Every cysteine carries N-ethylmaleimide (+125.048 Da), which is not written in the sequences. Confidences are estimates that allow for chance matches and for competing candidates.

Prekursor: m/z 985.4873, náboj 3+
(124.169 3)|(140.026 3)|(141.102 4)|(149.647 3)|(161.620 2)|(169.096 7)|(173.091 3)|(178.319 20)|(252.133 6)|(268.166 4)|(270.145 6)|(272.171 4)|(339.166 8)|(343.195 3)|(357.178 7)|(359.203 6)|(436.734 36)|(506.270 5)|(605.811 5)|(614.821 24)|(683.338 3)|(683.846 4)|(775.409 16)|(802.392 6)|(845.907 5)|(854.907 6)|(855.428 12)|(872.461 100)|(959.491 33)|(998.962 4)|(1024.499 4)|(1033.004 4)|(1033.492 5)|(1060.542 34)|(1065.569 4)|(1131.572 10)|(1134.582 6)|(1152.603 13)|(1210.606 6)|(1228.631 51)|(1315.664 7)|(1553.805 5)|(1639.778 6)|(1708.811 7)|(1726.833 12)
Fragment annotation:
- 141.102: int PA-CO
- 169.096: int PA
- 173.091: b2
- 252.133: int PAT-H2O
- 268.166: b3-H2O
- 270.145: int PAT
- 272.171: y2
- 343.195: b4
- 357.178: int SPAT
- 359.203: y3
- 436.734: y8++
- 506.270: y4
- 605.811: y12-H2O++
- 614.821: y12++
- 775.409: y7
- 854.907: b17-H2O++
- 855.428: b8
- 872.461: y8
- 959.491: y9
- 1033.004: b21-H2O++
- 1060.542: y10
- 1065.569: b10
- 1131.572: y11
- 1134.582: b11-H2O
- 1152.603: b11
- 1210.606: y12-H2O
- 1228.631: y12
- 1315.664: y13
- 1639.778: b16
- 1708.811: b17-H2O
- 1726.833: b17
Matches:
1. ATLGFDIHPLSPSDTSSPATSPPTAFSPR: very strong
Modifications: none; Precursor error: -1.9 ppm; Cleavages seen: 15 of 28; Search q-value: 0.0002; Precursor neutral mass: 2953.440 Da; Order not fixed by the main ion series: A1-T2, L3-G4, F5-H8, P9-L10, P12-S16, P23-A25, P28-R29

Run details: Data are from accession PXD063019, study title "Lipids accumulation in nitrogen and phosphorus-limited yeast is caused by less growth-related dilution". The study covers Yarrowia lipolytica and Rhodotorula toruloides. Conditions of this sample: strain: IFO0880; material: cells; method: label-free data-dependent acquisition, Orbitrap Fusion Lumos. Proteolytic enzyme: trypsin. Fragmentation used: HCD.